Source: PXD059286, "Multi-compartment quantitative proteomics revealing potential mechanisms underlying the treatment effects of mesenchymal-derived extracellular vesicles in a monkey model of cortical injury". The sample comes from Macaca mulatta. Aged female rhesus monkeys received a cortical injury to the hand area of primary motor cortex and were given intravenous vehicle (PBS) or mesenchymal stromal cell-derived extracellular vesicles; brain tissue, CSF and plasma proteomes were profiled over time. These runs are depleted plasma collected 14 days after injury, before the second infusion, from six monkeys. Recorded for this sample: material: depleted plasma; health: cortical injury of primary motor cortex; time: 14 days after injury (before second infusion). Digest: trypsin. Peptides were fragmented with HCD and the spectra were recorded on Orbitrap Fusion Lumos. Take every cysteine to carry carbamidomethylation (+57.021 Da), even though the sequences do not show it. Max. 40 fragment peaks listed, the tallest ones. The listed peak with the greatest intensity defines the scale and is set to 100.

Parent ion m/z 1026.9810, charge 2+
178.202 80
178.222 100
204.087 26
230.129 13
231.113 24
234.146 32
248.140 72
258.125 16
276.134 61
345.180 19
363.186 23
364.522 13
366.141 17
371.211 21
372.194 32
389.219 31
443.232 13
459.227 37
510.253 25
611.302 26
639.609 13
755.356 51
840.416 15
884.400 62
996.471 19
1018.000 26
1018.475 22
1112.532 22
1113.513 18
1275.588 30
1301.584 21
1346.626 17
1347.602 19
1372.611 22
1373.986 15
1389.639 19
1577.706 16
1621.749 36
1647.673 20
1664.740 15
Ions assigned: [(234.146, "y2"), (248.140, "a2"), (258.125, "b2-18"), (276.134, "b2"), (345.180, "y3-18"), (363.186, "y3"), (371.211, "b3-18"), (372.194, "b3-17"), (389.219, "b3"), (459.227, "b4-17"), (510.253, "y4"), (611.302, "y5"), (755.356, "y7"), (884.400, "y8"), (1018.475, "precursor-17^2"), (1372.611, "y12-17"), (1389.639, "y12"), (1577.706, "y14"), (1664.740, "y15")]
Candidates, best first:
#1 QFISSTAYNR[Deamidated]EGSTFESK - 99%
Modifications: citrullination on R10; Molecular formula: C89H133N23O33; Precursor error: +1.9 ppm; Matched intensity: 52%; Cleavages seen: 10 of 17; Precursor neutral mass: 2051.947 Da; Residues the ladder does not order: Q1-F2, S5-T6, A7-R10, G12-S13, S17-K18